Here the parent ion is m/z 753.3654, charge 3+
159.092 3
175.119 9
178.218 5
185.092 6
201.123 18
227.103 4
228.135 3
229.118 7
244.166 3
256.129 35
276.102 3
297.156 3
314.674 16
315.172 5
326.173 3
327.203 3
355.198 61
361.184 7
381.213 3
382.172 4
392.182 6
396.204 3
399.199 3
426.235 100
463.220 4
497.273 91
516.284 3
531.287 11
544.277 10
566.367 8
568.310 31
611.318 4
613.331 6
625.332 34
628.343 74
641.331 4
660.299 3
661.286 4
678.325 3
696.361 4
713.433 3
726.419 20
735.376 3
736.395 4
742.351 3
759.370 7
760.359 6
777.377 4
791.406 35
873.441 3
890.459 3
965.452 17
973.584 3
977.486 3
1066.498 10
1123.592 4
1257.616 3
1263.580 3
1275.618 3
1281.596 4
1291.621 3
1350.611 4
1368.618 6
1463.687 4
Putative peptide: DLYANTVLSGGSTM(cam)YPGIADR
P(correct): 0.70
Precursor neutral mass: 2257.074 Da
Peak labels:
175.119 y1+
201.123 a2+
229.118 b2+
314.674 y6++
361.184 y3+
392.182 b3+
396.204 y7++
463.220 b4+
531.287 y5+
611.318 y6-NH3+
628.343 y6+
660.299 b6-H2O+
661.286 b6-NH3+
759.370 b7-H2O+
760.359 b7-NH3+
777.377 b7+
791.406 y7+
873.441 b8-NH3+
890.459 b8+
977.486 b9+
1263.580 y12-H2O+
1281.596 y12+
1350.611 y13-H2O+
1368.618 y13+
1463.687 y14-H2O+

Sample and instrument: Biological source: Homo sapiens. Peptides were produced with trypsin as the protease. Recorded with HCD fragmentation (instrument: Orbitrap Fusion Lumos).